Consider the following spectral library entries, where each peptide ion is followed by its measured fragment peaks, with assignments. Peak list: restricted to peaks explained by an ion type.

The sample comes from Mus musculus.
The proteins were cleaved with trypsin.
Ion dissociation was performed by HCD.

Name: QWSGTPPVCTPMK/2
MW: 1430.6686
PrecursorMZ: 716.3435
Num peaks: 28
101.071 23 a1
129.102 23 y1-H2O
130.086 9 y1-NH3
147.113 22 y1
159.076 13 int. GT
159.091 13 immonium W
197.128 10 int. PV
228.097 13 int. SGT-H2O
246.108 12 int. SGT
287.150 37 a2
294.181 9 int. PPV
297.134 26 b2-H2O
298.118 20 b2-NH3
315.146 14 b2
375.206 34 y3
388.195 8 y7²⁺
436.722 31 y8²⁺
476.256 9 y4
498.241 16 int. PPVCT
542.236 7 b5-H2O
543.217 8 b5-NH3
579.263 13 y5
707.336 22 precursor-H2O²⁺
775.383 23 y7
854.425 7 y8-H2O
872.435 100 y8
1030.505 11 y10
1117.538 27 y11
Estimated confidence: near certain

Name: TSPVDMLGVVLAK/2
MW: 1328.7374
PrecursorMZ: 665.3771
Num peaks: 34
104.053 5 immonium M
129.102 18 y1-H2O
130.086 7 y1-NH3
147.113 15 y1
157.097 4 int. GV
161.092 25 a2
169.133 100 int. PV-CO
171.076 7 b2-H2O
185.165 10 int. VL-CO
189.087 16 b2
197.128 36 int. PV
200.139 4 y2-H2O
201.123 7 y2-NH3
213.160 5 int. VL
218.150 18 y2
256.165 7 int. GVV
268.129 8 b3-H2O
284.160 4 int. SPV
312.155 44 int. PVD
331.233 18 y3
367.198 4 b4-H2O
369.249 5 int. LGVV
401.222 4 int. MLGV
417.179 5 int. DMLG
430.301 15 y4
443.195 13 int. PVDM
556.279 6 int. PVDML
571.336 27 y11²⁺
586.391 31 y6
699.475 17 y7
830.515 16 y8
945.542 60 y9
1044.610 17 y10
1141.664 8 y11
Estimated confidence: near certain

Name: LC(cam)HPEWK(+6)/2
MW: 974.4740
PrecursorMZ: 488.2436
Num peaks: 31
110.072 100 immonium H
133.043 11 immonium C(cam)
135.122 59 y1-H2O
136.106 22 y1-NH3
153.133 24 y1
159.092 22 immonium W
227.103 25 int. PE
235.119 18 int. HP
246.128 10 a2
274.122 17 b2
298.097 27 int. C(cam)H
321.202 5 y2-H2O
322.185 15 y2-NH3
339.212 69 y2
346.151 43 int. HPE-H2O
351.687 15 y5²⁺
364.161 9 int. HPE
411.181 29 b3
413.181 19 int. PEW
423.191 6 y6-NH3²⁺
431.702 20 y6²⁺
450.245 13 y3-H2O
468.255 9 y3
524.192 8 int. C(cam)HPE
547.298 5 y4-H2O
550.241 7 int. HPEW
565.307 83 y4
637.277 12 b5
684.355 31 y5-H2O
702.367 17 y5
862.396 12 y6
Estimated confidence: near certain